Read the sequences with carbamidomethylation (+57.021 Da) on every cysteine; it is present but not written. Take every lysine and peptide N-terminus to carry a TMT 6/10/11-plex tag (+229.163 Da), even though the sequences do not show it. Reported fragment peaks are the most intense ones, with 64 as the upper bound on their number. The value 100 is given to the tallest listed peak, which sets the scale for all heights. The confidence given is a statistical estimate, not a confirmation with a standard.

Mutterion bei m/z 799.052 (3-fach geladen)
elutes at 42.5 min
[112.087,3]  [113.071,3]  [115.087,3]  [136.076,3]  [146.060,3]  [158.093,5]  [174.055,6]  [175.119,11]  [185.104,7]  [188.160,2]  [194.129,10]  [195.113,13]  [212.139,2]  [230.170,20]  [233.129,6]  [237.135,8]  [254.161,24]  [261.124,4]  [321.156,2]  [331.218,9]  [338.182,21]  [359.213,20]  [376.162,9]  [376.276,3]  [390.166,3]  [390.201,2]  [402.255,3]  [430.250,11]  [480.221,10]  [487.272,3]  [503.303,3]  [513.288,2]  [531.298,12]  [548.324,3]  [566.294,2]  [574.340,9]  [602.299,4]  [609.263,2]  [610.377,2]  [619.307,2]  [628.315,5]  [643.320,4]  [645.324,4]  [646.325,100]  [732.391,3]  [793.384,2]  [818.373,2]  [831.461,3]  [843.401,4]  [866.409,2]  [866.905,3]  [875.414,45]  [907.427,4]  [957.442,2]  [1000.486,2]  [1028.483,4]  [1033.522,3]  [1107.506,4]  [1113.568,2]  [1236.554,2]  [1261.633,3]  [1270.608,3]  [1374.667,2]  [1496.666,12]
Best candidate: EATDPRPYEAENAIESW(diox)R - probable, 90%
Modified residues: dioxidation on W17; Elemental formula: C100[13C]4H156N27[15N]O37; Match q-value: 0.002; Source protein: F-actin-capping protein subunit alpha-2 (Capza2, P47754); Order taken from the database: P5-R6, P7-Y8, A10-E11, A13-I14, S16-W17
Peak identities: y1+ +R = 175.119 | y3+ +SW(diox) = 480.221 | y4+ +E = 609.263 | y6+ +AI = 793.384 | y7+ +N = 907.427 | y9+ +AE = 1107.506 | y10+ +E = 1236.554 | y12+ +PY = 1496.666 | y14++ +PR = 875.414 | b1+ +E = 359.213 | b2+ +A = 430.250 | b3+ +T = 531.298 | b4+ +D = 646.325 | y1-NH3+ = 158.093 | y2-NH3+ = 376.162 | y13-NH3++ = 818.373 | y14-H2O++ = 866.409 | y14-NH3++ = 866.905 | b3-H2O+ = 513.288 | b4-H2O+ = 628.315 | a1+ = 331.218 | a2+ = 402.255 | a3+ = 503.303 | internal-PY-CO = 233.129 | internal-PR = 254.161 | internal-PY = 261.124 | internal-PYE = 390.166 | internal-PRPYE = 643.320 | imm R-NH3 = 112.087 | imm Y = 136.076 | cleaved tag = 230.170

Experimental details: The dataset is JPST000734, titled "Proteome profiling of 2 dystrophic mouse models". The sample was prepared from Mus musculus. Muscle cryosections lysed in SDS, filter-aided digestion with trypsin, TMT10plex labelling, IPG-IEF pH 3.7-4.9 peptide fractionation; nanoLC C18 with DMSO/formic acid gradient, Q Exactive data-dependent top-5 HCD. Experimental condition: strain: C57BL/6 background; material: tibialis anterior muscle; health: mixed: healthy and Duchenne muscular dystrophy models; multiplexed genotypes: wild type, mdx, mdx52 (3 mice each); fraction: IEF fraction 29. Protein cleavage by trypsin. Recorded with HCD fragmentation (instrument: Q Exactive).